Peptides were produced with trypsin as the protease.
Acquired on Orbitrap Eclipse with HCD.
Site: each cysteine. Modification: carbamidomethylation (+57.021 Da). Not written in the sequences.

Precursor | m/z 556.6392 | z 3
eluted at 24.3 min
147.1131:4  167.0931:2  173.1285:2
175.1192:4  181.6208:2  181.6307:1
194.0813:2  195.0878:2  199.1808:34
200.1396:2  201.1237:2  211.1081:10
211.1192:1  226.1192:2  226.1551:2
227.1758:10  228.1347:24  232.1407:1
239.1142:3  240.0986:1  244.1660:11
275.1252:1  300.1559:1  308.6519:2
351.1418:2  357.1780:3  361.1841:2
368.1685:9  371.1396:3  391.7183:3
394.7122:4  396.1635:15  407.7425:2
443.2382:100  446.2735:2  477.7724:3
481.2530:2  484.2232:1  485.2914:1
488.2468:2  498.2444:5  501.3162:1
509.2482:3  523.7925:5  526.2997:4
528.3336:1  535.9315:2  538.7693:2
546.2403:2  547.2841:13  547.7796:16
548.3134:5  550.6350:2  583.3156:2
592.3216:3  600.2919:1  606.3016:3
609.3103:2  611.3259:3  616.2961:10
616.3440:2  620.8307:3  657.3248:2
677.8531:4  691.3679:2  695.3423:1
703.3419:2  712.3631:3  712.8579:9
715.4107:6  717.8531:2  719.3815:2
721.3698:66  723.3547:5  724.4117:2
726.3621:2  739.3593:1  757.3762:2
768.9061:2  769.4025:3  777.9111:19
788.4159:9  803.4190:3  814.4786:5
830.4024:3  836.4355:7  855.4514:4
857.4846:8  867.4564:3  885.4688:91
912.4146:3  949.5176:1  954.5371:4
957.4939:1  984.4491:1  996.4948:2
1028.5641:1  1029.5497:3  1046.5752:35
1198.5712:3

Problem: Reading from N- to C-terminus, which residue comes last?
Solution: Lysine, written K.

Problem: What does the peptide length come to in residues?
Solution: 15 residues in total.

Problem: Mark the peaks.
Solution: 147.1131 is y(1), 199.1808 is a(2), 226.1551 is y(2)-H2O, 227.1758 is b(2), 244.1660 is y(2), 396.1635 is internal-SNGH, 523.7925 is y(9)^2, 550.6350 is precursor-H2O^3, 592.3216 is y(10)^2, 609.3103 is y(5), 620.8307 is y(11)^2, 677.8531 is y(12)^2, 712.3631 is y(13)-H2O^2, 712.8579 is y(13)-NH3^2, 719.3815 is b(7), 721.3698 is y(13)^2, 723.3547 is y(6), 768.9061 is y(14)-H2O^2, 769.4025 is y(14)-NH3^2, 777.9111 is y(14)^2, 836.4355 is y(7), 949.5176 is y(8), 1029.5497 is y(9)-NH3, 1046.5752 is y(9)

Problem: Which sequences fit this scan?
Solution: {"LLSNGHPILNNNHPK": "99%"}
Further peaks fit a co-eluting peptide: EGIVVDRPTK [z=2] - 300.1559 is b(3), 501.3162 is y(4), 616.3440 is y(5), 715.4107 is y(6), 814.4786 is y(7)